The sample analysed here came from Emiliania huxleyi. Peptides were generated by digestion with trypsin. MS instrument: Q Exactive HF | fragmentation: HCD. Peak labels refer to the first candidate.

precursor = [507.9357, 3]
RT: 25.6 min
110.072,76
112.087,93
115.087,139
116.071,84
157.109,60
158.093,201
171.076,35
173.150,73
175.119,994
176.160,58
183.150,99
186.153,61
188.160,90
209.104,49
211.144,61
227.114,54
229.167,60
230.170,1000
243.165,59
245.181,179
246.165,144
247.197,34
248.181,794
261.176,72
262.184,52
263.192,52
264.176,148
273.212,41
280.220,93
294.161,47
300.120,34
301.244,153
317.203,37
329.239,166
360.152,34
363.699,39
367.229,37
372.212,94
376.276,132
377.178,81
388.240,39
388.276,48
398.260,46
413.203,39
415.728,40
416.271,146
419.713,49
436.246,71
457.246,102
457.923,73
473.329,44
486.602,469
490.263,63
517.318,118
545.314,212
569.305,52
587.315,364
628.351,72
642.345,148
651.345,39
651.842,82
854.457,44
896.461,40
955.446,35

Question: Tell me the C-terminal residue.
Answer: R, that is, arginine.

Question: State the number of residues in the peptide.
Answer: Its length is 11 residues.

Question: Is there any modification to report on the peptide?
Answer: Yes. Present: a TMT 6/10/11-plex tag on the N-terminus and oxidation on M4.

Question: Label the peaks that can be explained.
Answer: immonium R-NH3 at 112.09; y1-H2O+ at 157.11; y1-NH3+ at 158.09; y1+ at 175.12; cleaved tag at 230.17; y5++ at 294.16; a1+ at 301.24; b1+ at 329.24; y3-NH3+ at 360.15; y6-NH3++ at 363.70; y6++ at 372.21; y3+ at 377.18; a2+ at 388.28; b2-H2O+ at 398.26; internal-PLSD at 413.20; y7++ at 415.73; b2+ at 416.27; prec-CH4SO+++ at 486.60; y4+ at 490.26; a3+ at 517.32; b3+ at 545.31; y5-H2O+ at 569.31; y5+ at 587.32; b4-CH4SO+ at 628.35

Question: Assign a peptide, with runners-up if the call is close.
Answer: (tmt)-VSEM(ox)SRPLSDR
Probability: 0.99

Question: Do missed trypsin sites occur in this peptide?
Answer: Missed cleavages: none.

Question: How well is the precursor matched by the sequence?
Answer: Taking 507.9346 as the calculated m/z, the error equals +2.2 ppm.

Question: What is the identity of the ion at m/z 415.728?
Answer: At m/z 415.728: y7++, corresponding to the last 7 residues (SRPLSDR), charge 2+.

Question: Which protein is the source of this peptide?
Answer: Putative methylenetetrahydrofolate reductase (EMIHUDRAFT_437840, R1BLH4), residues 187 to 197; it is shared, with other genes numbering 1.